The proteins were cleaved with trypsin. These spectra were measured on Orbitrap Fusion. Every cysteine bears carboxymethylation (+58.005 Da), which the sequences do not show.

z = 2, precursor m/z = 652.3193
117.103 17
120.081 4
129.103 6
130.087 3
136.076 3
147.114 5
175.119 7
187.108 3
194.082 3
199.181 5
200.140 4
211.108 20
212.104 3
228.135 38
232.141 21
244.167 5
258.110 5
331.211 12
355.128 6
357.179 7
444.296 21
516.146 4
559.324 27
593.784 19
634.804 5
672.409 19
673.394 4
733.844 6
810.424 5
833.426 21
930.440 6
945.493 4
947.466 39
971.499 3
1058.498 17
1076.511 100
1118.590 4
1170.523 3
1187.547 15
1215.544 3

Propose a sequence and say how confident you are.
VQENCIDLVGR [99%]

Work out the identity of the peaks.
175.12 (y1) | 200.14 (a2) | 211.11 (b2-17) | 228.14 (b2) | 232.14 (y2) | 258.11 (int. QE) | 331.21 (y3) | 357.18 (b3) | 444.30 (y4) | 559.32 (y5) | 593.78 (y10-18(2+)) | 672.41 (y6) | 833.43 (y7) | 930.44 (y8-17) | 947.47 (y8) | 1058.50 (y9-18) | 1076.51 (y9) | 1187.55 (y10-17)

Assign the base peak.
The peak at m/z 1076.511 comes from y9, that is, the last 9 residues (ENCIDLVGR), charge 1+.